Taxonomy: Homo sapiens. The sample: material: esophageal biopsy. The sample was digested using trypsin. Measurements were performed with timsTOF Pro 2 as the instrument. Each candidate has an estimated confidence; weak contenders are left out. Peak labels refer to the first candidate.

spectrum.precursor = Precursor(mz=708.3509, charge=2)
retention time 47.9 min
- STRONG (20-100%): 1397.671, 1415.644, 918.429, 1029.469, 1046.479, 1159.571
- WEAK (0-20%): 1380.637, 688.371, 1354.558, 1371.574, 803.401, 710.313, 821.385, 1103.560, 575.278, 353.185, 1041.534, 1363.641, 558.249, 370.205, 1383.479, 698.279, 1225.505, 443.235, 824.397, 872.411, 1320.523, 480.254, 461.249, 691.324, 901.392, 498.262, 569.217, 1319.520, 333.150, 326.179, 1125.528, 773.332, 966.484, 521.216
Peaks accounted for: 461.249 = y(3) +QWK; 688.371 = y(5) +LN; 803.401 = y(6) +D; 918.429 = y(7) +N(+0.98); 1046.479 = y(8) +Q; 1159.571 = y(9) +I; 370.205 = b(3) +QQI; 498.262 = b(4) +Q; 443.235 = y(3)-H2O; 901.392 = y(7)-NH3; 1029.469 = y(8)-NH3; 353.185 = b(3)-NH3; 480.254 = b(4)-H2O; 710.313 = b(6)-H2O
Proposed peptide: QQIQN(+0.98)DLNQWK (prob. 0.99)
Calculated mass: 1414.6841 Da
Share of listed intensity explained: 40%
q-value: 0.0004
Protein's organism: Homo sapiens
Precursor neutral mass: 1414.687 Da